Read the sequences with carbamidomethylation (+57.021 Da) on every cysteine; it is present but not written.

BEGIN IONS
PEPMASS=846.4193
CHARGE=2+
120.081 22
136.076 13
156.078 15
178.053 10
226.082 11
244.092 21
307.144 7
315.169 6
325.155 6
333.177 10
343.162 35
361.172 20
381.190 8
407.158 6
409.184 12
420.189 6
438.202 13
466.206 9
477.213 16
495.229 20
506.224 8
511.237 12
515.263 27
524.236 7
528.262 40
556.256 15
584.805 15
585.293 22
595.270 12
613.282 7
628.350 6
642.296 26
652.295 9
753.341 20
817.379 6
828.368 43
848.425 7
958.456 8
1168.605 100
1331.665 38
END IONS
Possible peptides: {"SSSVYPLSQDLPYVH": 0.90}
Modifications: none | Theoretical neutral mass: 1690.8203 Da | Share of listed intensity explained: 47% | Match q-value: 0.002 | Protein: WD repeat and coiled-coil-containing protein (WDCP, Q9H6R7) | Organism: Homo sapiens | Cleavage: one end was not made by the enzyme | Stretches of unproven order: S1-V4, P6-L7, S8-D10, P12-V14
Ions assigned: 156.078 y1; 515.263 y4; 628.350 y5; 958.456 y8; 1168.605 y10; 584.805 y10^2; 1331.665 y11; 361.172 b4; 524.236 b5; 244.092 b3-H2O; 343.162 b4-H2O; 506.224 b5-H2O; 333.177 a4; 136.076 Imm-Y

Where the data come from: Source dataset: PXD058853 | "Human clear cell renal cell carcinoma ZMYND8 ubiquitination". The sample was sourced from Homo sapiens. Conditions of this sample: strain: HEK293T; material: cell lysate immunoprecipitate; genotype: overexpression of tagged ZMYND8, ubiquitin and SPOP. Protein digestion was performed with trypsin. For these measurements the instrument was LTQ Orbitrap Elite. Fragments with a clear isotope pattern were recalculated as singly charged ions.